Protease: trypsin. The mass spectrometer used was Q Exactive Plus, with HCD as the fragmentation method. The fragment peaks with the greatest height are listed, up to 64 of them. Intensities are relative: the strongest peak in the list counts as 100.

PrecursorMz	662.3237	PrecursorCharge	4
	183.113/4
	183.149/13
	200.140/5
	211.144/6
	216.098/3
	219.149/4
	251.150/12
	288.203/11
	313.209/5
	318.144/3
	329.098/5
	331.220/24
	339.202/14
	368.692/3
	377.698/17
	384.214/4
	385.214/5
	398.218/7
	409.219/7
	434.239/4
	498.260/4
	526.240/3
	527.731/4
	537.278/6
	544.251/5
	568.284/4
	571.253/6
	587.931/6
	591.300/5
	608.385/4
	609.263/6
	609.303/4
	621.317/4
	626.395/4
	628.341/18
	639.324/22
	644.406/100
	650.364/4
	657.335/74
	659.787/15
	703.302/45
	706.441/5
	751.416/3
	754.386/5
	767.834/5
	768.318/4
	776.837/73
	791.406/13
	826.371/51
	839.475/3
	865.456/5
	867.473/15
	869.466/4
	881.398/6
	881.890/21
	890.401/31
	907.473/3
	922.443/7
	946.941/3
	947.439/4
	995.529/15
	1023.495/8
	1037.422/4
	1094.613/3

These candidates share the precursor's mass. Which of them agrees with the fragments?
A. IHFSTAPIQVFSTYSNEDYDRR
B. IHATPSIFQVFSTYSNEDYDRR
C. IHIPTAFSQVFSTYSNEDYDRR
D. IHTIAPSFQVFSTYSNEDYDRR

IHFSTAPIQVFSTYSNEDYDRR, labeled A. Tally of matched b and y ions: 17 for A, 15 for B, 15 for C and 15 for D.

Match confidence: highly likely
Fragment assignments: 331.22 = y2; 527.73 = y8^2+; 609.26 = y9^2+; 659.79 = y10^2+; 703.30 = y11^2+; 776.84 = y12^2+; 826.37 = y13^2+; 890.40 = y14^2+; 946.94 = y15^2+; 251.15 = b2; 398.22 = b3; 657.34 = b6; 754.39 = b7; 377.70 = b7^2+; 867.47 = b8; 434.24 = b8^2+; 995.53 = b9; 313.21 = y2-18; 591.30 = y4-18; 1037.42 = y8-17; 767.83 = y12-18^2+; 768.32 = y12-17^2+; 881.40 = y14-18^2+; 881.89 = y14-17^2+; 568.28 = b5-18; 639.32 = b6-18; 368.69 = b7-18^2+; 839.48 = a8; 183.15 = int. PI-28; 211.14 = int. PI; 339.20 = int. PIQ; 947.44 = y15^2+ iso1